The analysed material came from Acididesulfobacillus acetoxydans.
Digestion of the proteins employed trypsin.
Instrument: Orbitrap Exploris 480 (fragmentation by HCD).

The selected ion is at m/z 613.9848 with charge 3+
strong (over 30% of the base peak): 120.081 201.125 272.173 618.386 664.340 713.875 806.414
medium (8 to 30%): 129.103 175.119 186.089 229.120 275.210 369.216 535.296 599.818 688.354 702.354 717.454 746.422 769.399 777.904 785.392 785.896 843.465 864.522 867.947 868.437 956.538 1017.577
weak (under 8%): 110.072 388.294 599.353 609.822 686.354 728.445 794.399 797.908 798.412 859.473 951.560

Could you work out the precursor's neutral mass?
A neutral mass of 1838.933 Da follows from (m/z − 1.00728) × 3.

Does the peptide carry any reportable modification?
No modification to report.

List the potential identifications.
DLGQVEEAYLEVYRR
Est. probability: 0.99
Competing matches: n/a

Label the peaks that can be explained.
y1	175.119
y8++	535.296
y9++	599.818
y10++	664.340
y11++	713.875
y12++	777.904
y13++	806.414
b2	229.120
y13-NH3++	797.908
a2	201.125
internal-GQ	186.089
y13-NH3++ isotope	798.412
Likely interfering peptide: TPKLDELEHGPWPSFVTEIKK, 4+, precursor 613.58. Ions: y2 275.210, y3 388.294, y5 618.386, y6 717.454, y7 864.522, y8 951.560